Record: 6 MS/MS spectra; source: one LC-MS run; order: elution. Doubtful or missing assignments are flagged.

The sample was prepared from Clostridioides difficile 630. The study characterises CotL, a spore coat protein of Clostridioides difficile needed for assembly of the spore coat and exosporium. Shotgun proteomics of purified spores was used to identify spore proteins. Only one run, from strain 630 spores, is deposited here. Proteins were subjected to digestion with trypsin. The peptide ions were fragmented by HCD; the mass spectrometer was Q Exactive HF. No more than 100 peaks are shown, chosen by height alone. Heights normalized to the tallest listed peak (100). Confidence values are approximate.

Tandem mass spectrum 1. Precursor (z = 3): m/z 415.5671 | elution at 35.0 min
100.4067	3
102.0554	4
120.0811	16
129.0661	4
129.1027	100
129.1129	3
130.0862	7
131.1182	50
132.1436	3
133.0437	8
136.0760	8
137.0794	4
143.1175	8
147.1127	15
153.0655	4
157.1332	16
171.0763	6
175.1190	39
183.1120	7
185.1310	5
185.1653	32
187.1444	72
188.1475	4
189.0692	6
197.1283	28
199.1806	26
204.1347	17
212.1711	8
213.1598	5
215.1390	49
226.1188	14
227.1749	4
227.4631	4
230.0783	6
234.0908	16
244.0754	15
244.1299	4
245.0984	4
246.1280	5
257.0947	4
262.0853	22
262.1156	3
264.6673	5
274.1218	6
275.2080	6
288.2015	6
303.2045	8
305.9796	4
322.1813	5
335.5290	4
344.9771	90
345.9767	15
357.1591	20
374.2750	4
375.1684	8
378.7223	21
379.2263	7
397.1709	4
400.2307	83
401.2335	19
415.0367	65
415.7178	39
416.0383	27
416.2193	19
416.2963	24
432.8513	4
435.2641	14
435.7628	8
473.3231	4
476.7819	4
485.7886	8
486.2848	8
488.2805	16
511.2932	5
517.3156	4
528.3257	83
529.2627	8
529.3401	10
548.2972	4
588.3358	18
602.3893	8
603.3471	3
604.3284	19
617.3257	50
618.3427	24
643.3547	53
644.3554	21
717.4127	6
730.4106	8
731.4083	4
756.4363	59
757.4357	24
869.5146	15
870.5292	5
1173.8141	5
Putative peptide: LC(cam)TLLDKPQR at M+1, 0.99
Monoisotopic mass: 1242.6754 Da; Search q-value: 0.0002; Protein: Hypoxanthine phosphoribosyltransferase (hpt, Q183C4)
Peaks accounted for: 129.1129 is immonium R | 133.0437 is immonium C(cam) | 175.1190 is y1+ | 246.1280 is a2+ | 264.6673 is y4++ | 274.1218 is b2+ | 322.1813 is y5++ | 357.1591 is b3-H2O+ | 375.1684 is b3+ | 378.7223 is y6++ | 379.2263 is y6++ isotope | 400.2307 is y3+ | 401.2335 is y3+ isotope | 435.2641 is y7++ | 435.7628 is y7++ isotope | 476.7819 is y8-H2O++ | 485.7886 is y8++ | 528.3257 is y4+ | 643.3547 is y5+ | 644.3554 is y5+ isotope | 756.4363 is y6+ | 757.4357 is y6+ isotope | 869.5146 is y7+

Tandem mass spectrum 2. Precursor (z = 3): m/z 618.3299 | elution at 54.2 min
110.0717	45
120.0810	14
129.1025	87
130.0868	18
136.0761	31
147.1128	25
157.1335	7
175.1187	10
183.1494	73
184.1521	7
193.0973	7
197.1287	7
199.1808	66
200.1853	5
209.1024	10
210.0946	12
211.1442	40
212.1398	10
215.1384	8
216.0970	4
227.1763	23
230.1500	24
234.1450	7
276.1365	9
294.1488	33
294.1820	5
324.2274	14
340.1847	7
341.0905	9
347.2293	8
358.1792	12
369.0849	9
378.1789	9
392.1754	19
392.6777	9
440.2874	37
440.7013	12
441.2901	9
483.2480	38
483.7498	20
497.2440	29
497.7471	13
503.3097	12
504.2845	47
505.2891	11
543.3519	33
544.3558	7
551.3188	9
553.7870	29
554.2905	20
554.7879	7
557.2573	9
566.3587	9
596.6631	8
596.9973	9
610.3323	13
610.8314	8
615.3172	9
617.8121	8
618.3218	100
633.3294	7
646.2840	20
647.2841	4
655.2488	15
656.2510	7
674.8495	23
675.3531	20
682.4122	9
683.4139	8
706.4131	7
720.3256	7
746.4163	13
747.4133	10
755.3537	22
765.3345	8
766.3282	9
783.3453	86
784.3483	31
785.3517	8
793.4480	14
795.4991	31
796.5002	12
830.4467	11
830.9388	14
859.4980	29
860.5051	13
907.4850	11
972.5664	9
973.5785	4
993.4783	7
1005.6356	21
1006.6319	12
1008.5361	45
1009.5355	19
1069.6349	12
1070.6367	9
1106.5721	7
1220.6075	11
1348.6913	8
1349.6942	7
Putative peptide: KGMEEAHPILLEPIM(ox)K at M+1, 0.99
Monoisotopic mass: 1850.9634 Da; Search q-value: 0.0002; Protein: Elongation factor G (EF-G) (fusA1, Q18CA6)
Peaks accounted for: 110.0717 is immonium H | 129.1025 is y1-H2O+ | 130.0868 is y1-NH3+ | 147.1128 is y1+ | 230.1500 is y2-CH4SO+ | 276.1365 is y2-H2O+ | 294.1488 is y2+ | 324.2274 is int(PIL) | 340.1847 is int(LEP) | 358.1792 is int(PIM(ox)) | 392.1754 is b7++ | 392.6777 is b7++ isotope | 440.2874 is y4-CH4SO+ | 440.7013 is b8++ | 441.2901 is y4-CH4SO+ isotope | 497.2440 is b9++ | 497.7471 is b9++ isotope | 504.2845 is y4+ | 505.2891 is y4+ isotope | 553.7870 is b10++ | 554.2905 is b10++ isotope | 554.7879 is b10++ 2nd isotope | 566.3587 is int(PILLE) | 596.6631 is parent-CH4SO+++ | 596.9973 is parent-CH4SO+++ isotope | 610.3323 is b11++ | 610.8314 is b11++ isotope | 615.3172 is y5-H2O+ | 633.3294 is y5+ | 646.2840 is b6+ | 647.2841 is b6+ isotope | 674.8495 is b12++ | 675.3531 is b12++ isotope | 682.4122 is y6-CH4SO+ | 683.4139 is y6-CH4SO+ isotope | 746.4163 is y6+ | 747.4133 is y6+ isotope | 755.3537 is a7+ | 765.3345 is b7-H2O+ | 766.3282 is b7-NH3+ | 783.3453 is b7+ | 784.3483 is b7+ isotope | 785.3517 is b7+ 2nd isotope | 795.4991 is y7-CH4SO+ | 796.5002 is y7-CH4SO+ isotope | 859.4980 is y7+ | 860.5051 is y7+ isotope | 972.5664 is y8+ | 973.5785 is y8+ isotope | 993.4783 is b9+ | 1005.6356 is y9-CH4SO+ | 1006.6319 is y9-CH4SO+ isotope | 1069.6349 is y9+ | 1070.6367 is y9+ isotope | 1106.5721 is b10+ | 1348.6913 is b12+ | 1349.6942 is b12+ isotope

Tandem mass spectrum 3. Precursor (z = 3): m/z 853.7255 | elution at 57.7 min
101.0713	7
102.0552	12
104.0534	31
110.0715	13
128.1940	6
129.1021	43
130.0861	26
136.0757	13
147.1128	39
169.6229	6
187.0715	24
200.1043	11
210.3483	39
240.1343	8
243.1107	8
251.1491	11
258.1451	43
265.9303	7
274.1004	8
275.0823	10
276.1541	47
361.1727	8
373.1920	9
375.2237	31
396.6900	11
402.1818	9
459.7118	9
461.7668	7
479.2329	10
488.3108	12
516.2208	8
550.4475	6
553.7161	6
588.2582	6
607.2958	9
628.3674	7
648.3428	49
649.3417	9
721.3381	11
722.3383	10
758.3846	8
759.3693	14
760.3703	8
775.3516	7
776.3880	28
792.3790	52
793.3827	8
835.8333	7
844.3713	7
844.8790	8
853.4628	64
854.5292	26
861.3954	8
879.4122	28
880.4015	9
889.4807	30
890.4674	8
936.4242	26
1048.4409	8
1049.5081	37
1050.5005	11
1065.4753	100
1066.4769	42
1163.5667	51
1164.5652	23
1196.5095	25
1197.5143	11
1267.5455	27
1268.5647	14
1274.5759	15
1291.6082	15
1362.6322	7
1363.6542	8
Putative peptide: HLNNQNASGEMAQNC(cam)LQC(cam)LVEK at M+1, 0.99
Monoisotopic mass: 2557.1472 Da; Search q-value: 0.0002; Protein: NAD(P)-binding oxidoreductase,GFO/IDH/MOCA family (CD630_13940, Q18BR4)
Peaks accounted for: 101.0713 is immonium Q | 102.0552 is immonium E | 104.0534 is immonium M | 110.0715 is immonium H | 129.1021 is y1-H2O+ | 130.0861 is y1-NH3+ | 147.1128 is y1+ | 187.0715 is int(GE) | 200.1043 is int(AQ) | 243.1107 is int(NQ) | 251.1491 is b2+ | 258.1451 is y2-H2O+ | 275.0823 is int(NC(cam)) | 276.1541 is y2+ | 361.1727 is b6++ | 373.1920 is int(C(cam)LV) | 375.2237 is y3+ | 396.6900 is b7++ | 402.1818 is int(C(cam)LQ) | 459.7118 is b9-H2O++ | 479.2329 is b4+ | 488.3108 is y4+ | 516.2208 is int(QNC(cam)L) | 607.2958 is b5+ | 648.3428 is y5+ | 649.3417 is y5+ isotope | 721.3381 is b6+ | 722.3383 is b6+ isotope | 758.3846 is y6-H2O+ | 759.3693 is y6-NH3+ | 760.3703 is y6-NH3+ isotope | 775.3516 is b7-NH3+ | 776.3880 is y6+ | 792.3790 is b7+ | 793.3827 is b7+ isotope | 861.3954 is b8-H2O+ | 879.4122 is b8+ | 889.4807 is y7+ | 936.4242 is b9+ | 1048.4409 is b10-NH3+ | 1049.5081 is y8+ | 1065.4753 is b10+ | 1066.4769 is b10+ isotope | 1163.5667 is y9+ | 1164.5652 is y9+ isotope | 1196.5095 is b11+ | 1197.5143 is b11+ isotope | 1267.5455 is b12+ | 1274.5759 is y10-NH3+ | 1291.6082 is y10+ | 1362.6322 is y11+

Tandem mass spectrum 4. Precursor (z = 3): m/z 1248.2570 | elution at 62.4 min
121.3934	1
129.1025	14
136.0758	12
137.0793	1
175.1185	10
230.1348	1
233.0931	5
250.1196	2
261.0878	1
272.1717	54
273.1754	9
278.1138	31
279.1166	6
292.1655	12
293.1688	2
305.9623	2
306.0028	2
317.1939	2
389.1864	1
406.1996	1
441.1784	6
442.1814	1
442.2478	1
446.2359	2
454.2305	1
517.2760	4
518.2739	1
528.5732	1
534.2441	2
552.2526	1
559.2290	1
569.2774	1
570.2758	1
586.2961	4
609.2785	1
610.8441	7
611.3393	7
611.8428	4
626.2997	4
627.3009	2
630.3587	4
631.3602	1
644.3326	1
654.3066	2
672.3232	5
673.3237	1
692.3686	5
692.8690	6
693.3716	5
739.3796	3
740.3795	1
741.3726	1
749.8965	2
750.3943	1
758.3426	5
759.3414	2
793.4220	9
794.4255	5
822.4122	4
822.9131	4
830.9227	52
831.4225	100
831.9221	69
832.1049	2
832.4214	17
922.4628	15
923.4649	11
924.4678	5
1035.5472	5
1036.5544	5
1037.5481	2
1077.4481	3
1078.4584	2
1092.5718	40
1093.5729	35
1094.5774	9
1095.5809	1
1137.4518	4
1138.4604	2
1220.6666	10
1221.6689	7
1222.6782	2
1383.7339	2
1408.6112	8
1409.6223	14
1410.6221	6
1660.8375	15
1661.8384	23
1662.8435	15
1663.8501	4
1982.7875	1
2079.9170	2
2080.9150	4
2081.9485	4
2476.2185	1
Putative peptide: not identified

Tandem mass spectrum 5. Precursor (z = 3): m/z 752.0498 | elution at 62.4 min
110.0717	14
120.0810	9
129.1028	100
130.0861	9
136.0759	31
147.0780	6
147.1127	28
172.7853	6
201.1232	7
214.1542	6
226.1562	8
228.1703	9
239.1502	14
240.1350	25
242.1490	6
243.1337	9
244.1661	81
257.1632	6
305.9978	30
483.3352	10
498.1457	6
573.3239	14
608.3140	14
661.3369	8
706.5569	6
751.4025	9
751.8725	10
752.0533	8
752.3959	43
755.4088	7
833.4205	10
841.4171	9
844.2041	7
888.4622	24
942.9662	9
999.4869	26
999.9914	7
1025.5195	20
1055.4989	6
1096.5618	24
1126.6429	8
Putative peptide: KQIIEN(deam)AC(cam)TVAHSLDISEPK, 0.80
Peaks accounted for: 110.0717 is immonium H | 120.0810 is b2-H2O++ | 129.1028 is y1-H2O+ | 130.0861 is y1-NH3+ | 147.1127 is y1+ | 201.1232 is int(TV) | 214.1542 is int(QI-CO) | 226.1562 is y2-H2O+ | 239.1502 is b2-H2O+ | 240.1350 is b2-NH3+ | 242.1490 is int(QI) | 243.1337 is int(IE) | 244.1661 is y2+ | 257.1632 is b2+ | 483.3352 is b4+ | 573.3239 is y5+ | 752.0533 is parent+++ | 841.4171 is b15++ | 888.4622 is y8+ | 942.9662 is y17++ | 999.4869 is y18++ | 999.9914 is y18++ isotope | 1025.5195 is y9+ | 1096.5618 is y10+

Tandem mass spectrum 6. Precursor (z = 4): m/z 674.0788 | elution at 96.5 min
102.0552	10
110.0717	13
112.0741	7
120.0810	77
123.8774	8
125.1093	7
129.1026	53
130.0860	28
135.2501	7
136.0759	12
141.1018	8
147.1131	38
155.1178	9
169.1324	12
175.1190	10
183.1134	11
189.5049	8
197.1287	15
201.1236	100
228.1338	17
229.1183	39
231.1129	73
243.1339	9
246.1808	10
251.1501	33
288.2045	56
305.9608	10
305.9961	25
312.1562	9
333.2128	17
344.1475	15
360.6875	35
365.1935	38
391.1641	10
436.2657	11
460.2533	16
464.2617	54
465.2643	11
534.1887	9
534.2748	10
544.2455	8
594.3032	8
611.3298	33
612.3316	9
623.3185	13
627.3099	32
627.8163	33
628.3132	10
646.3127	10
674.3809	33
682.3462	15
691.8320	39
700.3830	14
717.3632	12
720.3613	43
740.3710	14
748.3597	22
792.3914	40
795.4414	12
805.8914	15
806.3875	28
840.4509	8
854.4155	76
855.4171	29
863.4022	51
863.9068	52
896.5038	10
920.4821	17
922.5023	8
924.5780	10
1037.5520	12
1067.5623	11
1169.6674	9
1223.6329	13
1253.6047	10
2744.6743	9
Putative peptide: LHNVFENIDDLEGEFKEQAMSVK at M+1, 0.99
Monoisotopic mass: 2691.2850 Da; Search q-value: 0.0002; Protein: Elongation factor G (EF-G) (fusA1, Q18CA6)
Peaks accounted for: 102.0552 is immonium E | 110.0717 is immonium H | 120.0810 is immonium F | 129.1026 is y1-H2O+ | 130.0860 is y1-NH3+ | 147.1131 is y1+ | 201.1236 is int(ID-CO) | 228.1338 is int(NI) | 229.1183 is int(ID) | 243.1339 is int(LE) | 246.1808 is y2+ | 251.1501 is b2+ | 333.2128 is y3+ | 344.1475 is int(IDD) | 365.1935 is b3+ | 391.1641 is int(FEN) | 436.2657 is a4+ | 464.2617 is b4+ | 465.2643 is b4+ isotope | 534.2748 is y9++ | 594.3032 is b5-NH3+ | 611.3298 is b5+ | 612.3316 is b5+ isotope | 627.3099 is y11++ | 627.8163 is y11++ isotope | 628.3132 is y11++ 2nd isotope | 691.8320 is y12++ | 740.3710 is b6+ | 792.3914 is y7+ | 805.8914 is y14++ | 806.3875 is y14++ isotope | 854.4155 is b7+ | 855.4171 is b7+ isotope | 863.4022 is y15++ | 863.9068 is y15++ isotope | 920.4821 is y8+ | 1067.5623 is y9+ | 1253.6047 is y11+